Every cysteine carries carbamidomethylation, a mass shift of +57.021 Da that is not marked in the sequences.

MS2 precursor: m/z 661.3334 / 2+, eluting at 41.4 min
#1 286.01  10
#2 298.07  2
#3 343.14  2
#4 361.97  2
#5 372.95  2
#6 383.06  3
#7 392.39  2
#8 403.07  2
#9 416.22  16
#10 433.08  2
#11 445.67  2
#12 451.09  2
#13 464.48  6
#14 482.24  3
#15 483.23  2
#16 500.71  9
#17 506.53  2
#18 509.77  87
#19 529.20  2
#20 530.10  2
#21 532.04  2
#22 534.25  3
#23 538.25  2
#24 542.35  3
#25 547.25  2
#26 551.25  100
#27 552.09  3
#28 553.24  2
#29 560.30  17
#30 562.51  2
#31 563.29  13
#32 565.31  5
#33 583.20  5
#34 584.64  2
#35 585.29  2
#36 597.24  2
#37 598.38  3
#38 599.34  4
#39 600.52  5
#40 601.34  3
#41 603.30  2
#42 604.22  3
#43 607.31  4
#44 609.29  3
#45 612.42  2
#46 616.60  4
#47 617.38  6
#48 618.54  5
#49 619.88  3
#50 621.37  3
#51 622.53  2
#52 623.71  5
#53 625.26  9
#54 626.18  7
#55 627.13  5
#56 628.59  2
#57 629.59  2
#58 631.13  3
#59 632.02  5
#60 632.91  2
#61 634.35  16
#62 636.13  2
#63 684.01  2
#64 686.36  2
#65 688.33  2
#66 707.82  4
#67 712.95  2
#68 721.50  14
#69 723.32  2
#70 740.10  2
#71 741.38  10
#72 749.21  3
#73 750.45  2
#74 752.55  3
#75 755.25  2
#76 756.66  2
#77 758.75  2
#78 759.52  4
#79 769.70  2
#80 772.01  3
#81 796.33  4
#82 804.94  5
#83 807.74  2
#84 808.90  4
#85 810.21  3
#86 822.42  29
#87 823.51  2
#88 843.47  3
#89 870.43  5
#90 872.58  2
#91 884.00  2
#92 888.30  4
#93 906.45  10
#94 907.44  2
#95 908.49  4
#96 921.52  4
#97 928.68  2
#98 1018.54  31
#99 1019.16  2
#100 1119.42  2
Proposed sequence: N(deam)STPVTSAFPTAK
Confidence: almost certain, 98%
Chemical formula: C58H92N14O21
Calculated monoisotopic mass: 1320.6561 Da
Bonds covered: 8 of 12
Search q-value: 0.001
Order not shown by the fragments: N1-S2, P10-K13
Ions assigned:
- b3-18, 286.01
- b4-18, 383.06
- y4, 416.22
- b5-18, 482.24
- y10-18^2, 500.71
- y10^2, 509.77
- y11-18^2, 551.25
- y11^2, 560.30
- y5, 563.29
- b6-18, 583.20
- y6, 634.35
- b7, 688.33
- y7, 721.50
- b8-18, 741.38
- y8, 822.42
- y8 M+1, 823.51
- b9, 906.45
- b9 M+1, 907.44
- y9, 921.52
- y10, 1018.54

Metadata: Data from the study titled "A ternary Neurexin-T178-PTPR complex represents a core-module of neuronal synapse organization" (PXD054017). Species in the dataset: Mus musculus and Rattus norvegicus. The sample: material: brain membrane fraction; genotype: HA-NLGN1 knock-in; treatment: affinity purification with anti-HA-NLGN1; method: Orbitrap Elite, CID top10. The digestion used trypsin. The data were collected using CID fragmentation. MS2 resolution: low (0.5 m/z tolerance).